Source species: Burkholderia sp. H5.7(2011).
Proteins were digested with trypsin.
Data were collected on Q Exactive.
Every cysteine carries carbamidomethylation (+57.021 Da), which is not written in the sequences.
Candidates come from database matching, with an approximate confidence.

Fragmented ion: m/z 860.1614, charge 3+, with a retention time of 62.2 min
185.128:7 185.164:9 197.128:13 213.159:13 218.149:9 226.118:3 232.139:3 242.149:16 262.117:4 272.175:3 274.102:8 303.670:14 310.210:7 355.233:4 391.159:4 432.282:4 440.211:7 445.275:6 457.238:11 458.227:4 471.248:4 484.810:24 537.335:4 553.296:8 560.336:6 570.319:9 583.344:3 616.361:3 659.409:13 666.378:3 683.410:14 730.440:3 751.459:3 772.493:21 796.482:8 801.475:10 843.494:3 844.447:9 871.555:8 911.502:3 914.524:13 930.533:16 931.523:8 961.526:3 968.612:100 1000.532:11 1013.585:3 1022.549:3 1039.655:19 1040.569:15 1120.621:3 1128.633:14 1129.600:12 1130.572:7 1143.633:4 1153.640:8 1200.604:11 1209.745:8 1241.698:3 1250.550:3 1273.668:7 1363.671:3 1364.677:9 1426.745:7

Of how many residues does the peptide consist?
It has 25 residues.

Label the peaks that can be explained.
968.612 y9, 484.810 y9++, 772.493 y7, 1039.655 y10, 242.149 internal-GLA, 1040.569 b10, 683.410 b7, 659.409 y6, 197.128 internal-PV, 213.159 internal-VI, 457.238 b5, 185.164 internal-VI-CO, 218.149 y2, 570.319 b6, 553.296 b6-NH3, 796.482 b8, 1209.745 y12, 1153.640 b11, 274.102 internal-SEG, 871.555 y8, 440.211 b5-NH3, 1426.745 b14, 310.210 internal-PVI, 185.128 internal-LA, 560.336 y5, 432.282 y4, 537.335 internal-PVIVQ, 911.502 b9, 1022.549 b10-H2O, 666.378 b7-NH3

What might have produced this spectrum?
TGANLLLLDEISEGLAPVIVQTLAK
Confidence: 99%

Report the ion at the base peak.
The signal at m/z 968.612 is annotated y9: the last 9 residues (PVIVQTLAK), charge 1+.

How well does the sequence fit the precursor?
From the calculated m/z, 860.1616, an error of -0.2 ppm follows.

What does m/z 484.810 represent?
Peak m/z 484.810 -> y9++: the last 9 residues (PVIVQTLAK), charge 2+.

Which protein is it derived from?
ABC transporter ATP-binding protein (WI38_07690, A0A102LSR4, Burkholderia ubonensis), residues 168 to 192 (other genes whose proteins hold it: 7).